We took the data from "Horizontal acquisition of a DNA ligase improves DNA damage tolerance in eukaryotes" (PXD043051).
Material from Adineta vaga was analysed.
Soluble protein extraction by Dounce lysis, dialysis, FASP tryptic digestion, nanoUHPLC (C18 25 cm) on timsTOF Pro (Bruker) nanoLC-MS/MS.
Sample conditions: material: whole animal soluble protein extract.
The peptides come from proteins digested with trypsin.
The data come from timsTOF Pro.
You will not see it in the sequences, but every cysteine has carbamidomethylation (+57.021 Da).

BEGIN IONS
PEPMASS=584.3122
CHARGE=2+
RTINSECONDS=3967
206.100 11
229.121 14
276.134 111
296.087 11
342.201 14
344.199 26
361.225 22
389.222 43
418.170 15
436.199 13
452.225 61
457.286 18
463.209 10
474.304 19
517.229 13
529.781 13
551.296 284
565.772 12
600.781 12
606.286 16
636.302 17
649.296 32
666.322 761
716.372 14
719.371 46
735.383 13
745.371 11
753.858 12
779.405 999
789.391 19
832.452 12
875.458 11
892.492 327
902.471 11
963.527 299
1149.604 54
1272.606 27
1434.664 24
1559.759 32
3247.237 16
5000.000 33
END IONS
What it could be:
1) GFALLDVNYR	0.99
Mods: none
Molecular formula: C54H82N14O15
Calculated monoisotopic mass: 1166.6084 Da
Order not shown by the fragments: G1-F2, N8-R10
What each peak is:
m/z 229.121: internal-LD
m/z 276.134: b3
m/z 342.201: internal-LLD
m/z 361.225: a4
m/z 389.222: b4
m/z 452.225: y3
m/z 551.296: y4
m/z 649.296: y5-NH3
m/z 666.322: y5
m/z 779.405: y6
m/z 875.458: y7-NH3
m/z 892.492: y7
m/z 963.527: y8